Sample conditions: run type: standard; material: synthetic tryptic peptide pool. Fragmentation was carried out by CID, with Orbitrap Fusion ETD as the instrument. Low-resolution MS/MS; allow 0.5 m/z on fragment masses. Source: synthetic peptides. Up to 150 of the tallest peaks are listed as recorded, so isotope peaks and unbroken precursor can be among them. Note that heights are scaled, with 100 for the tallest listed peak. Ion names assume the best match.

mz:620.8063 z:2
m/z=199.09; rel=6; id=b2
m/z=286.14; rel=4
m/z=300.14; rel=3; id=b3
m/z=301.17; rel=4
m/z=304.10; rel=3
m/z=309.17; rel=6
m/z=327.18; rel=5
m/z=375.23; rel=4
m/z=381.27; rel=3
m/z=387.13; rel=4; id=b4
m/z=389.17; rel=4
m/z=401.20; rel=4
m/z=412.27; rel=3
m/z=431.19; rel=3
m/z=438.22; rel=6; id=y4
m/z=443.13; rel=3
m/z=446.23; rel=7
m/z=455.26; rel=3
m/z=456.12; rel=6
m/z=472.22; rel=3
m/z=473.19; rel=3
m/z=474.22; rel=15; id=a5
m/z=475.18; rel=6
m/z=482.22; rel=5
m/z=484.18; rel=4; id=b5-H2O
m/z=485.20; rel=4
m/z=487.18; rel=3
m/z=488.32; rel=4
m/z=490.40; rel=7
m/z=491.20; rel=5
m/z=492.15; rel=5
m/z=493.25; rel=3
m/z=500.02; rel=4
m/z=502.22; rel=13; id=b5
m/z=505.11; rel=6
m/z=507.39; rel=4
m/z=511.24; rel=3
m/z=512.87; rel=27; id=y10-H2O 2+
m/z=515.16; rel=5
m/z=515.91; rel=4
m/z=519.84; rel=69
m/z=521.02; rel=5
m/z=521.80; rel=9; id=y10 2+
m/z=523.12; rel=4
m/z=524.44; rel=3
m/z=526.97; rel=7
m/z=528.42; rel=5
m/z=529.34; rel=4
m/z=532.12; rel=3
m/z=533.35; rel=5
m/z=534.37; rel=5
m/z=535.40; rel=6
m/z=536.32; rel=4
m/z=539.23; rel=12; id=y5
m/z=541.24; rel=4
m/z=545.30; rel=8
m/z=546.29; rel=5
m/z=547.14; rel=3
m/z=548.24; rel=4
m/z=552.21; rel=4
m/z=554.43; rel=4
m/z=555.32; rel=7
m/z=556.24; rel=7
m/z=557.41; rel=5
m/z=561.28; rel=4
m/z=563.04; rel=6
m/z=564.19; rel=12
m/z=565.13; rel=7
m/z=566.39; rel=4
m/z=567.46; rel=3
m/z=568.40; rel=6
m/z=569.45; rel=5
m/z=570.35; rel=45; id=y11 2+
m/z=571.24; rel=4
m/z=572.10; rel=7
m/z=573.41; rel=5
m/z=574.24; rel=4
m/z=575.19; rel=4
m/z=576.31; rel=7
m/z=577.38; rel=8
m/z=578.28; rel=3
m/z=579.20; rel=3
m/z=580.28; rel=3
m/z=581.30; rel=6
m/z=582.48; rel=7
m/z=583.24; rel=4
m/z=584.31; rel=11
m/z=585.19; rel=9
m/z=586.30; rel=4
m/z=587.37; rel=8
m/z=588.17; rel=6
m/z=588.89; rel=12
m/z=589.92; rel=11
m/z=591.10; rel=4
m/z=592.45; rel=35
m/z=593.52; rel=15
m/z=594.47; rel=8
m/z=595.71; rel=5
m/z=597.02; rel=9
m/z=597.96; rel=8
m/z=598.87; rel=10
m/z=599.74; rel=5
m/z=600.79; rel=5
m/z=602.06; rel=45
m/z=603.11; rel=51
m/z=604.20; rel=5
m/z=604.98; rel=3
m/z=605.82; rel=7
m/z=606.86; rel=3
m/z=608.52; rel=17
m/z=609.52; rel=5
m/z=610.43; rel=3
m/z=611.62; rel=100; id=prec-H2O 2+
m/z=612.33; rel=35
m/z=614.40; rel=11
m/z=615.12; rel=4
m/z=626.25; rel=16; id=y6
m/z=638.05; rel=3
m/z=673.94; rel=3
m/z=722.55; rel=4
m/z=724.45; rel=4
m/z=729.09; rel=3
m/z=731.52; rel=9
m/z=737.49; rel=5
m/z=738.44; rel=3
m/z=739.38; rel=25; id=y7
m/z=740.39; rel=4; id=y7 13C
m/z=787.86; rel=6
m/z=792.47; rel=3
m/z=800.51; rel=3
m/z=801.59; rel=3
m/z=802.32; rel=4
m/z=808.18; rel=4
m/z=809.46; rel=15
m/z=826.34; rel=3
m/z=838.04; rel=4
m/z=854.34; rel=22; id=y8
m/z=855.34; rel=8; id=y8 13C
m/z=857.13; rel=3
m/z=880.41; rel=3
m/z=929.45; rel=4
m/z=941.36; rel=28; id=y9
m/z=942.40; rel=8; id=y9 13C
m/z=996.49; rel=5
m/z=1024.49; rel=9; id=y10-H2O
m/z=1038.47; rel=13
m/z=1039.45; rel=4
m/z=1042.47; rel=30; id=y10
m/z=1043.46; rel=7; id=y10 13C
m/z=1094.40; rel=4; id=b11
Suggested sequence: TPTSDISTGSFK
Est. probability: 0.99
PTMs: none
Formula: C53H85N13O21
Calculated mass: 1239.5983 Da
Error: -0.2 ppm
Intensity explained: 31%
Neutral mass: 1239.598 Da
Peptide ends: one end was not made by the enzyme